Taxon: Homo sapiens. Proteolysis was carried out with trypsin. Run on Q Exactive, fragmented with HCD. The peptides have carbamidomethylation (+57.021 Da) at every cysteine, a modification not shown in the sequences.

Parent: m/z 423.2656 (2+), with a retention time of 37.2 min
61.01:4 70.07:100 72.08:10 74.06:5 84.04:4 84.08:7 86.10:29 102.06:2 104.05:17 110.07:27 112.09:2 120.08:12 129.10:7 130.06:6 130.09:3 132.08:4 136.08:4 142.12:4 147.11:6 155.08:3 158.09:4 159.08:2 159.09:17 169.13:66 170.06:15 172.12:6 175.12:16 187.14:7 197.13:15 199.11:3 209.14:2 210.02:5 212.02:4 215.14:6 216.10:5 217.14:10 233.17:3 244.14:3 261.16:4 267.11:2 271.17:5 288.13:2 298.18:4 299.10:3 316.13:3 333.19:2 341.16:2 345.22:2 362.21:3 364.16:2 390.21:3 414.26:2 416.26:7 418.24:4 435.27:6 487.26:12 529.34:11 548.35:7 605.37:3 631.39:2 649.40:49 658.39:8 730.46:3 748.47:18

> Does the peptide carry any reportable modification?
The answer is no.

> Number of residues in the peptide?
Its length is 7 residues.

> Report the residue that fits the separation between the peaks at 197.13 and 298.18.
gap=101.05; residue=threonine (T); residue mass=101.05

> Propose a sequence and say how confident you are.
* PVTIFLR (secure)

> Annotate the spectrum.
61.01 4 ?
70.07 100 immonium P
72.08 10 immonium V
74.06 5 immonium T
84.04 4 ?
84.08 7 ?
86.10 29 immonium L/I
102.06 2 ?
104.05 17 ?
110.07 27 ?
112.09 2 immonium R-NH3
120.08 12 immonium F
129.10 7 ?
130.06 6 ?
130.09 3 ?
132.08 4 ?
136.08 4 ?
142.12 4 ?
147.11 6 ?
155.08 3 ?
158.09 4 y1-NH3
159.08 2 ?
159.09 17 ?
169.13 66 a2
170.06 15 ?
172.12 6 ?
175.12 16 y1
187.14 7 int TI-CO
197.13 15 b2
199.11 3 ?
209.14 2 ?
210.02 5 ?
212.02 4 ?
215.14 6 int TI
216.10 5 ?
217.14 10 ?
233.17 3 int IF-CO
244.14 3 ?
261.16 4 int IF
267.11 2 ?
271.17 5 y2-NH3
288.13 2 ?
298.18 4 b3
299.10 3 ?
316.13 3 ?
333.19 2 ?
341.16 2 ?
345.22 2 ?
362.21 3 int TIF
364.16 2 ?
390.21 3 ?
414.26 2 p-H2O 2+
416.26 7 ?
418.24 4 y3-NH3
435.27 6 y3
487.26 12 ?
529.34 11 ?
548.35 7 y4
605.37 3 ?
631.39 2 y5-H2O
649.40 49 y5
658.39 8 ?
730.46 3 y6-H2O
748.47 18 y6

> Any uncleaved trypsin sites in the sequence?
Missed cleavages: none.

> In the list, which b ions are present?
b2 and b3.

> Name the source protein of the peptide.
V-set and immunoglobulin domain-containing protein 4 (VSIG4, Q9Y279), residues 64 to 70.

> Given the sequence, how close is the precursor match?
Calculated m/z 423.2658 implies an error of -0.5 ppm.